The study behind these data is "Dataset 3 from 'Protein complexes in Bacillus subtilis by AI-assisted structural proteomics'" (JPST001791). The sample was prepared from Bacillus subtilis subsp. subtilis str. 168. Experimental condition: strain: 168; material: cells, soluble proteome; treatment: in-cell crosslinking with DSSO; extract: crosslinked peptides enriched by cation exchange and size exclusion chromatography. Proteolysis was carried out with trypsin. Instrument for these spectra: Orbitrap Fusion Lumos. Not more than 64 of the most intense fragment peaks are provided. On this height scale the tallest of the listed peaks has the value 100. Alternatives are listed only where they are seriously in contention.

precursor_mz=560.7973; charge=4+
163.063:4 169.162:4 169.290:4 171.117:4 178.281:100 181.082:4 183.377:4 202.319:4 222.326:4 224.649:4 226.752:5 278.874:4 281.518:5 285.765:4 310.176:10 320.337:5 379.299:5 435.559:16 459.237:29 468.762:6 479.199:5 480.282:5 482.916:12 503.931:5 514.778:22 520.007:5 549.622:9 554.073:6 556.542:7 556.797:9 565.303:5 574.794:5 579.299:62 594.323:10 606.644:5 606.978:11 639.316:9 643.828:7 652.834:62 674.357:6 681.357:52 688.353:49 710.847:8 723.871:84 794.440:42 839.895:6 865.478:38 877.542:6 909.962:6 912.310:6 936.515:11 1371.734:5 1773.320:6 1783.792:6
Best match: RRGESLSIEEFAALSNGLYK 99%
Modifications: none
Elemental formula: C98H158N28O32
Precursor mass error: +0.2 ppm
Matched intensity: 69%
Organism: Bacillus subtilis
Observed mass: 2239.160 Da
Stretches of unproven order: R1-E9, Y19-K20
Annotated peaks:
mz,ion
723.87,b13^2
652.83,b11^2
579.30,b10^2
681.36,y6
688.35,b12^2
794.44,y7
865.48,y8
459.24,b12^3
514.78,b9^2
435.56,b11^3
482.92,b13^3
936.52,y9
606.98,b17^3 M+1
594.32,y5
310.18,y2
549.62,b15^3
556.80,precursor-17^4 M+1
556.54,precursor-17^4
643.83,b11-18^2
468.76,y9^2
606.64,b17^3
480.28,y4